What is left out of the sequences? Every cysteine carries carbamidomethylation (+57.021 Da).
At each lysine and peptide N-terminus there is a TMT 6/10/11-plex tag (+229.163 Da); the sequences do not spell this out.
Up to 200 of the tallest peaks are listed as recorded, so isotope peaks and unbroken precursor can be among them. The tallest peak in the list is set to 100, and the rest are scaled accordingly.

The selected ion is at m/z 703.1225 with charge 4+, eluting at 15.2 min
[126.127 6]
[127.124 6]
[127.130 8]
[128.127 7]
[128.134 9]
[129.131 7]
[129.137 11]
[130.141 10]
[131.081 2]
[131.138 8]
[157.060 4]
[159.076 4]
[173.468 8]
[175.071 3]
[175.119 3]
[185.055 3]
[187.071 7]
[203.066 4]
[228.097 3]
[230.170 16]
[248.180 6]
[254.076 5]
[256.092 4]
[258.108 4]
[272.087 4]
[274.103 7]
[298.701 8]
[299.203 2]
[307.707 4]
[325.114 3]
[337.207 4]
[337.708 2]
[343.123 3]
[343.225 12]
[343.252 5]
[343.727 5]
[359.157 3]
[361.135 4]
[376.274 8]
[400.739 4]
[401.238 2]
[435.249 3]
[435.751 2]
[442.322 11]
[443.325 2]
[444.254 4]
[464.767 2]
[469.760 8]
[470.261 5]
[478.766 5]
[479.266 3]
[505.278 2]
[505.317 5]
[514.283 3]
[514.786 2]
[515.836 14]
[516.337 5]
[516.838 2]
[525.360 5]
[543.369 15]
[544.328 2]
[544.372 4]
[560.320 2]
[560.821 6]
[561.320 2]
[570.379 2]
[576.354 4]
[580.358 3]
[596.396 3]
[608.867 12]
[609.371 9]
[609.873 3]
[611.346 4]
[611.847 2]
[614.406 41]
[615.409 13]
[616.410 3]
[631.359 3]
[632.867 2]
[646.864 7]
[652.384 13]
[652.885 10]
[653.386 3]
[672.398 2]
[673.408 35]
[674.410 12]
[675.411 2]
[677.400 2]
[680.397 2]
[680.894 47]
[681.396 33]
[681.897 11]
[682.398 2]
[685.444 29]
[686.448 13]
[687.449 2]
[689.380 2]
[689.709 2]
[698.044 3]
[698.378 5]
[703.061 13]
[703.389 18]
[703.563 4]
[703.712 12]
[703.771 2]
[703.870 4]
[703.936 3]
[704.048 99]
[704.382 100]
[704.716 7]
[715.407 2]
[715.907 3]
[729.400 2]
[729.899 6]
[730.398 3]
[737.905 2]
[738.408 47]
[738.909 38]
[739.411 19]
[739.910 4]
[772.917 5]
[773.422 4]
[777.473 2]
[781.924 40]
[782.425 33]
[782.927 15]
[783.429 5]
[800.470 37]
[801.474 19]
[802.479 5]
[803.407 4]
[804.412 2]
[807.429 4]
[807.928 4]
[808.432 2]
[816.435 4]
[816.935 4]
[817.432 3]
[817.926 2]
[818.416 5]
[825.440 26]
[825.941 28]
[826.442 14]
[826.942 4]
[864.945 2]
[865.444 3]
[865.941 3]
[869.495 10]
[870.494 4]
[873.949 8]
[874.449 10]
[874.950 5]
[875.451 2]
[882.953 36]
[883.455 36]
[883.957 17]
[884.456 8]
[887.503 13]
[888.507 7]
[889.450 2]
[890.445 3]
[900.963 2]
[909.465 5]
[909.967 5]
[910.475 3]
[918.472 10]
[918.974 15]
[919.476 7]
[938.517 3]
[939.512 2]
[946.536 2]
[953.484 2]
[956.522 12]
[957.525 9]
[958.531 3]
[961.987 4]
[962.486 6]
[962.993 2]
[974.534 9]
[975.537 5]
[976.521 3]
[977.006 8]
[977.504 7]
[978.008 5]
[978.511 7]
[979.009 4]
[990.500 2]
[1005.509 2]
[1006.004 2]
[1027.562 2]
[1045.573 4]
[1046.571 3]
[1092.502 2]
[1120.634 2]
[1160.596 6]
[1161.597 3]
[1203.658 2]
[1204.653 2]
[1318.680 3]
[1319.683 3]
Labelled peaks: 738.408 is y10^2, 680.894 is y9^2, 614.406 is b4, 781.924 is y11^2, 738.909 is y10^2 isotope, 800.470 is b6, 883.455 is y13^2 isotope, 882.953 is y13^2, 673.408 is y4, 681.396 is y9^2 isotope, 782.425 is y11^2 isotope, 685.444 is b5, 825.941 is y12^2 isotope, 825.440 is y12^2, 801.474 is b6 isotope, 739.411 is y10^2 2nd isotope, 883.957 is y13^2 2nd isotope, 230.170 is cleaved tag, 543.369 is b3, 782.927 is y11^2 2nd isotope, 918.974 is y14^2 isotope, 826.442 is y12^2 2nd isotope, 515.836 is y5^2, 887.503 is b7, 615.409 is b4 isotope, 652.384 is y8^2, 686.448 is b5 isotope, 956.522 is b8-H2O, 674.410 is y4 isotope, 608.867 is y7^2, 681.897 is y9^2 2nd isotope, 442.322 is b2, 129.137 is reporter, 918.472 is y14^2, 874.449 is y13-H2O^2 isotope, 130.141 is reporter, 869.495 is b7-H2O, 652.885 is y8^2 isotope, 128.134 is reporter, 957.525 is b8-H2O isotope, 609.371 is y7^2 isotope, 974.534 is b8, 131.138 is reporter, 884.456 is y13^2 3rd isotope, 873.949 is y13-H2O^2, 127.130 is reporter, 376.274 is y1, 919.476 is y14^2 2nd isotope, 129.131 is reporter, 128.127 is reporter, 888.507 is b7 isotope, 274.103 is internal ADS, 187.071 is internal AD, 127.124 is reporter, 729.899 is y10-NH3^2, 126.127 is reporter, 962.486 is y15^2 isotope, 1160.596 is b10, 516.337 is y5^2 isotope, 909.465 is y14-H2O^2, 975.537 is b8 isotope, 343.252 is b1, 783.429 is y11^2 3rd isotope, 874.950 is y13-H2O^2 2nd isotope, 802.479 is b6 2nd isotope, 525.360 is b3-H2O, 909.967 is y14-H2O^2 isotope, 772.917 is y11-H2O^2, 505.317 is y2, 961.987 is y15^2, 816.435 is y12-H2O^2, 739.910 is y10^2 3rd isotope, 1045.573 is b9, 361.135 is internal ADSS, 816.935 is y12-H2O^2 isotope, 258.108 is internal AAD, 157.060 is internal SS-H2O, 870.494 is b7-H2O isotope, 826.942 is y12^2 3rd isotope, 256.092 is internal ADS-H2O, 203.066 is internal DS, 576.354 is y3, 159.076 is internal SA, 337.207 is y4^2, 773.422 is y11-H2O^2 isotope, 544.372 is b3 isotope, 1161.597 is b10 isotope, 596.396 is b4-H2O, 175.071 is internal SS, 609.873 is y7^2 2nd isotope, 910.475 is y14-H2O^2 2nd isotope, 185.055 is internal DS-H2O, 653.386 is y8^2 2nd isotope, 817.432 is y12-H2O^2 2nd isotope, 359.157 is internal TAAD, 730.398 is y10-NH3^2 isotope, 580.358 is y6^2, 958.531 is b8-H2O 2nd isotope, 616.410 is b4 2nd isotope, 631.359 is internal SGEK, 1046.571 is b9 isotope, 682.398 is y9^2 3rd isotope, 1027.562 is b9-H2O, 337.708 is y4^2 isotope, 675.411 is y4 2nd isotope, 687.449 is b5 2nd isotope, 962.993 is y15^2 2nd isotope, 443.325 is b2 isotope, 729.400 is y10-H2O^2, 544.328 is internal GEK, 946.536 is a8, 516.838 is y5^2 2nd isotope, 1006.004 is y16^2 isotope, 1005.509 is y16^2, 875.451 is y13-H2O^2 3rd isotope, 131.081 is internal SA-CO
Best match: LVTAADSSADSSN[+0.9840]GSGEKPAEK
ID confidence: almost certain
Elemental formula: C109[13C]12H200N27[15N]3O45; Monoisotopic mass: 2808.4597 Da; Precursor mass error: +0.4 ppm; Intensity explained: 69%; Backbone bonds with an ion: 21 of 21; From protein: Nucleoporin NUP152 (NUP152, G0SDP9); Position in protein: 1306-1327; Neutral mass: 2808.461 Da; Residues the ladder does not order: none

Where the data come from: Sample source (organism): Thermochaetoides thermophila. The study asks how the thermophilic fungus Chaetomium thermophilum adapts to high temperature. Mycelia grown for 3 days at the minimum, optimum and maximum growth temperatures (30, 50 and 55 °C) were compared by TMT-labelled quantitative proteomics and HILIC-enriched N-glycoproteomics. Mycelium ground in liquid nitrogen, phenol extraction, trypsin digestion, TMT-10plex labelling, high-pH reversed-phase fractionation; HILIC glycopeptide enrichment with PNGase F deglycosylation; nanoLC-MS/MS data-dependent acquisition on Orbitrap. Experimental condition: strain: CGMCC 3.17990; material: mycelium; medium: CCM medium; time: 3 days growth; temperature: 30, 50 and 55 °C mixed in one TMT set; fraction: 5. Protease used: trypsin. Mass spectrometer: Q Exactive Plus. Fragmentation method: HCD.